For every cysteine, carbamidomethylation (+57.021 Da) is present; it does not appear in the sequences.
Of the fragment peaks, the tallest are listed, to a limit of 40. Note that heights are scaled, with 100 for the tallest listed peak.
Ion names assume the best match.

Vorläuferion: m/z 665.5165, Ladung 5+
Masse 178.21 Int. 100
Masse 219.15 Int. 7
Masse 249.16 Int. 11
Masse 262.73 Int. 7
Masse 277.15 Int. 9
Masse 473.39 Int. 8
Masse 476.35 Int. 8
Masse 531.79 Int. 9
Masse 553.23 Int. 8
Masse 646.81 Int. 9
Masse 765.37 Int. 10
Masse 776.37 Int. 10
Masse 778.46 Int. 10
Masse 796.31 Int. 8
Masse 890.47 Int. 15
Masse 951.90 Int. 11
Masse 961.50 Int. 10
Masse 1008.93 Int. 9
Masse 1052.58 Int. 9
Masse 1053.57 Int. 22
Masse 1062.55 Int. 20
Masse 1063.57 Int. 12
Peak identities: y9+ (1062.55), y7+ (890.47), b17++ (951.90), y8+ (961.50), y9++ (531.79), b6+ (553.23), b8+ (796.31)
Call: GHGDSVDQLCWHPSNPDLFVTASGDK[GG]TIR, low

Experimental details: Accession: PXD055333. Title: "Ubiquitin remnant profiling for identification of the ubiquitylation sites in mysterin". Sample species: Homo sapiens. The sample: strain: HEK293T; material: cells; extract: K-ε-GG ubiquitin remnant peptide enrichment. The proteins had been digested by trypsin. How were the spectra acquired? On Orbitrap Fusion Lumos, using HCD.